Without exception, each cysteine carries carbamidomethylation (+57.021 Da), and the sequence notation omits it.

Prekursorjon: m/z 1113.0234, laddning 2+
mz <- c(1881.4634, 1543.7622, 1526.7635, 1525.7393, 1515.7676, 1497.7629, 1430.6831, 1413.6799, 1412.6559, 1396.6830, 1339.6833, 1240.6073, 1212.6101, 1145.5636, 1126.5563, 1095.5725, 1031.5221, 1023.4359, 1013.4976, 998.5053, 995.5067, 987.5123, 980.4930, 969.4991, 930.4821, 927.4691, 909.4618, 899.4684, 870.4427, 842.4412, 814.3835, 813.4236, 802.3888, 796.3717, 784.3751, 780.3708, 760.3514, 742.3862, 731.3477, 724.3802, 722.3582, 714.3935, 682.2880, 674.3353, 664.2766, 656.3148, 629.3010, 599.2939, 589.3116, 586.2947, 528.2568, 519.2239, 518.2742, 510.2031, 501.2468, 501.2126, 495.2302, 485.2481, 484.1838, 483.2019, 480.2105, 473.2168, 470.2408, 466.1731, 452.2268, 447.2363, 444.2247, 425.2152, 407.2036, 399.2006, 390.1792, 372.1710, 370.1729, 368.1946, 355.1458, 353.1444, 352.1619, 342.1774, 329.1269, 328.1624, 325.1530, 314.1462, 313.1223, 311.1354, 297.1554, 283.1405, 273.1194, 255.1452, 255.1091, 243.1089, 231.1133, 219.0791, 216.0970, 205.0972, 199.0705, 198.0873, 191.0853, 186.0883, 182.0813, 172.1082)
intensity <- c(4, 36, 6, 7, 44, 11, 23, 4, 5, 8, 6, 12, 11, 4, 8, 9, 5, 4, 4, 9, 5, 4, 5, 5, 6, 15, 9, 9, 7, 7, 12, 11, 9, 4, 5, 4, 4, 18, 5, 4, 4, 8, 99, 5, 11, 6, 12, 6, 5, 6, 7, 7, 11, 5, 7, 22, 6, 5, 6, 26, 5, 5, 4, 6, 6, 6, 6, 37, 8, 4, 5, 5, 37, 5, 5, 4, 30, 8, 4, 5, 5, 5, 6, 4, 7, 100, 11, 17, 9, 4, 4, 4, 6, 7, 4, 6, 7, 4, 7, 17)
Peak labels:
182.0813,y1 +Y
313.1223,y2 +M
682.2880,y6
205.0972,b2 +FG
731.3477,b10
802.3888,b11 +A
930.4821,b12 +K
1031.5221,b13 +T
1145.5636,b15 +GG
1430.6831,b20
1543.7622,b21 +I
510.2031,y4-H2O
664.2766,y6-H2O
796.3717,y19-NH3++
528.2568,b7-H2O
599.2939,b8-H2O
656.3148,b9-H2O
784.3751,b11-H2O
1412.6559,b20-H2O
1525.7393,b21-H2O
1515.7676,a21
186.0883,int(GGA)
198.0873,int(TGG-H2O)
216.0970,int(TGG)
243.1089,int(GGGA)
255.1091,int(GQS-H2O)
273.1194,int(GQS)
283.1405,int(PGQ)
370.1729,int(PGQS)
501.2126,int(PGQSM)
Leading candidate: FGVGGGAAGGAKTGGGGGGGIPGQSMY (prob. 90%)
Chemical formula: C94H145N29O32S | Monoisotopic mass: 2224.0331 Da | Precursor mass error: -0.4 ppm | Matched intensity: 48% | Bonds covered: 10 of 26 | Taxon: Caenorhabditis elegans | Measured neutral mass: 2224.032 Da

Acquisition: The sample material stems from Caenorhabditis elegans. Proteolysis: chymotrypsin.